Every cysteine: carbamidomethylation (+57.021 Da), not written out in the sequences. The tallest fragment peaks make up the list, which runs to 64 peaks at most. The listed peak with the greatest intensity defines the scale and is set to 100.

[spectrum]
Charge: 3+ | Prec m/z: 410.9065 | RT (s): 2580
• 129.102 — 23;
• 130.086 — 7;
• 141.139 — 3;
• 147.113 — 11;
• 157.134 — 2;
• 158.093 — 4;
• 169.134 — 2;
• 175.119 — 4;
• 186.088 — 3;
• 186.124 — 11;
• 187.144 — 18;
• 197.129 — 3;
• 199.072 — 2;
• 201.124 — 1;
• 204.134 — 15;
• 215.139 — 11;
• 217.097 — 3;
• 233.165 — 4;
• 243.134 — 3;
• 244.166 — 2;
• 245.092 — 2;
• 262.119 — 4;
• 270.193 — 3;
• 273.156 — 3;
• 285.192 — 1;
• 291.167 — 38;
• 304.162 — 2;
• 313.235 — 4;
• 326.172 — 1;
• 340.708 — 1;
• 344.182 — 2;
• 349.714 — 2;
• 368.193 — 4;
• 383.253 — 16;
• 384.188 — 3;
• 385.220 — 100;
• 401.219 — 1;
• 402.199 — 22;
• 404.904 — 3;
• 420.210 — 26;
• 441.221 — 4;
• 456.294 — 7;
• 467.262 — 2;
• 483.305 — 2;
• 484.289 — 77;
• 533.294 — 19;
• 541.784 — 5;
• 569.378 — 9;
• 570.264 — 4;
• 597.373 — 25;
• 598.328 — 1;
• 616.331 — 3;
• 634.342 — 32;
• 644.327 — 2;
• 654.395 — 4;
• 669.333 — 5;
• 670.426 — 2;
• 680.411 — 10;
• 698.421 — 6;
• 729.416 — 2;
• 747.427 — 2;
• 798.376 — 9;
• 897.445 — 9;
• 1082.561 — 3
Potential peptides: {"RLDVLTLESGK": "high"}
Mass error: -0.2 ppm | Cleavages seen: 9 of 10 | Protein: Hydrogenase-4 component A, iron-sulfur cluster containing subunit (hyfA, A0AA86ANB0) | Order not fixed by the main ion series: R1-L2
Peak assignments: 129.102 y1-H2O, 130.086 y1-NH3, 147.113 y1, 186.124 y2-H2O, 187.144 internal-LT-CO, 197.129 internal-LT-H2O, 204.134 y2, 215.139 internal-LT, 243.134 internal-LE, 270.193 b2, 273.156 y3-H2O, 291.167 y3, 326.172 internal-TLE-H2O, 340.708 b6-H2O^2, 344.182 internal-TLE, 349.714 b6^2, 368.193 b3-NH3, 385.220 b3, 402.199 y4-H2O, 404.904 precursor-H2O^3, 420.210 y4, 456.294 a4, 467.262 b4-NH3, 484.289 b4, 533.294 y5, 569.378 a5, 597.373 b5, 616.331 y6-H2O, 634.342 y6, 670.426 a6, 680.411 b6-H2O, 698.421 b6, 729.416 y7-H2O, 747.427 y7
Further peaks fit a co-eluting peptide: LFNAIGKVEVEHER/4 at m/z 410.97, with 175.119 y1, 304.162 y2, 441.221 y3, 570.264 y4, 669.333 y5, 798.376 y6, 897.445 y7, 1082.561 y9

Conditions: The study covers Sulfurospirillum multivorans and Sulfurospirillum cavolei NBRC 109482. The sample: material: cells; extract: crude extract, short SDS gel cleanup. Protease used: trypsin. Fragmentation: HCD; instrument: Orbitrap Fusion.